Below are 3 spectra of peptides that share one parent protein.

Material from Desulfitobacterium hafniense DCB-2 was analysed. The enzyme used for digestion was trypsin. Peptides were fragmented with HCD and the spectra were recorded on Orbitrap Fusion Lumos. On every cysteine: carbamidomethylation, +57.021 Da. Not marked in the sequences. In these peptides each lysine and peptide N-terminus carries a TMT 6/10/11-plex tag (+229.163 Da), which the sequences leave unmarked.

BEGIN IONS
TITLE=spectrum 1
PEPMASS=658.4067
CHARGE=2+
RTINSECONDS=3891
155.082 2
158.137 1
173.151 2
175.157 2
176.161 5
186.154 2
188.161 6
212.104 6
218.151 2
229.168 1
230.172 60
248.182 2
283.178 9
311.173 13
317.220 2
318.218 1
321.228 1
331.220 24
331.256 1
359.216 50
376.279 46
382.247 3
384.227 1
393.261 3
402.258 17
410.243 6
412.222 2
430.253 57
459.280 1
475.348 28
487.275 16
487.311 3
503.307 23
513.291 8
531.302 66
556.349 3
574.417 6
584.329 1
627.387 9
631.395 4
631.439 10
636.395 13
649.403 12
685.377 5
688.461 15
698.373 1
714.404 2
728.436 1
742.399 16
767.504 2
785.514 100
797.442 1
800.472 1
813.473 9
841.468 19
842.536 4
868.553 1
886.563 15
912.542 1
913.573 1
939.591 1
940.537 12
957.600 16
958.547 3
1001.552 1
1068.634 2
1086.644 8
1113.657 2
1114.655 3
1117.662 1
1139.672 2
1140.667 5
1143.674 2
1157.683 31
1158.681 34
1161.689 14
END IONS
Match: EATPGGVVK
Estimated confidence: confident
Assigned peaks: y6 = 785.514 | b3 = 531.302 | whole tag = 230.172 | b2 = 430.253 | b1 = 359.216 | y1 = 376.279 | y2 = 475.348 | a1 = 331.220 | a3 = 503.307 | b7 = 841.468 | a2 = 402.258 | y8 = 957.600 | b6 = 742.399 | y5 = 688.461 | y7 = 886.563 | internal-PGGV = 311.173 | b8 = 940.537 | parent-H2O^2 = 649.403 | y4 = 631.439 | a7 = 813.473 | b3-H2O = 513.291 | internal-PGGVV = 410.243 | internal-PGG = 212.104 | y3 = 574.417 | b5 = 685.377 | y6^2 = 393.261 | a6 = 714.404 | internal-PG = 155.082 | a8 = 912.542 | y8-H2O = 939.591 | y7-H2O = 868.553

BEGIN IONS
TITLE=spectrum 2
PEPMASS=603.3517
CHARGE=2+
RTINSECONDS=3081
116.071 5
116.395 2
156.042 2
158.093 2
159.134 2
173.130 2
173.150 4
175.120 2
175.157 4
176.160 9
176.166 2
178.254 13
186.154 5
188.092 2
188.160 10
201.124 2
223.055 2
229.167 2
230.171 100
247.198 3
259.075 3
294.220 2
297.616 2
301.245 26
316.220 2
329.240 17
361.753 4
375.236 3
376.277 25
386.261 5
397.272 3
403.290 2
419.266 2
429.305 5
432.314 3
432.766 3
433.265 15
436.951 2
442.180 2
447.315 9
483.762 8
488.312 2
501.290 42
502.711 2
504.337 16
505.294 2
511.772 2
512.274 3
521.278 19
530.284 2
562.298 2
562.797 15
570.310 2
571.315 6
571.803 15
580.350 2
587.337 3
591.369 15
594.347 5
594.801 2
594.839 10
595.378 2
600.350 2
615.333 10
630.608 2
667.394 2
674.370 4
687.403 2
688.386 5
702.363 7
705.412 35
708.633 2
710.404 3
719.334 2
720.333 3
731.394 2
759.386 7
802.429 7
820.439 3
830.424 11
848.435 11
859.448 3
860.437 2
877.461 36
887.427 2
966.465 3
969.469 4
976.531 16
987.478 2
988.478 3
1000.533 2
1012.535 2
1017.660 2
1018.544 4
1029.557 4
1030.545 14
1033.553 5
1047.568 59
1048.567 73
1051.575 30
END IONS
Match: VGDNSGAK
Estimated confidence: confident
Assigned peaks: whole tag = 230.171 | b3 = 501.290 | y7 = 877.461 | y5 = 705.412 | a1 = 301.245 | y1 = 376.277 | b1 = 329.240 | y3 = 504.337 | y4 = 591.369 | b7 = 830.424 | b4 = 615.333 | parent-NH3^2 = 594.839 | y2 = 447.315 | b5 = 702.363 | y6-H2O = 802.429 | b6 = 759.386 | parent-H2O^2 = 594.347 | y2-H2O = 429.305 | y5-NH3 = 688.386 | b2 = 386.261 | a5 = 674.370 | a4 = 587.337 | y6 = 820.439 | y7-H2O = 859.448 | a6 = 731.394 | y7-NH3 = 860.437 | y5-H2O = 687.403

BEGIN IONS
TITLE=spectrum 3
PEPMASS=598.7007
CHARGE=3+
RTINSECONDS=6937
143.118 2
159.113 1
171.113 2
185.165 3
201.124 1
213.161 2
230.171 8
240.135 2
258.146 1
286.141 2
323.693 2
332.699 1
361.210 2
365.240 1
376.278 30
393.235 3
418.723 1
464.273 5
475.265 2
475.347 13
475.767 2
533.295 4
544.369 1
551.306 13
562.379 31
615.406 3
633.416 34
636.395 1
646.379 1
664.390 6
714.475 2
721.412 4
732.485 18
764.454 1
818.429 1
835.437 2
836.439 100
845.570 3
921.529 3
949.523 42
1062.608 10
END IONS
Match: YASIGDIIVASVK
Estimated confidence: confident
Assigned peaks: b6 = 836.439 | b7 = 949.523 | y4 = 633.416 | y3 = 562.379 | y1 = 376.278 | y5 = 732.485 | b3 = 551.306 | y2 = 475.347 | b8 = 1062.608 | whole tag = 230.171 | b4 = 664.390 | b2 = 464.273 | b5 = 721.412 | b3-H2O = 533.295 | b1 = 393.235 | a7 = 921.529 | y4-H2O = 615.406 | internal-IV-CO = 185.165 | y6 = 845.570 | internal-SIG-H2O = 240.135 | internal-IV = 213.161 | internal-IGD = 286.141 | internal-IG-CO = 143.118 | internal-IG = 171.113 | y5-H2O = 714.475 | b4-H2O = 646.379 | internal-SI = 201.124 | y3-H2O = 544.369 | b6-H2O = 818.429 | internal-SIG = 258.146 | a4 = 636.395 | a1 = 365.240

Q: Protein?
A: Large ribosomal subunit protein uL14 (rplN, B8G1X6).

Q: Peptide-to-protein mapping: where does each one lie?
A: VGDNSGAK (10-17), YASIGDIIVASVK (32-44), EATPGGVVK (45-53).

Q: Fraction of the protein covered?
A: 25% of the sequence (30 out of 122 residues).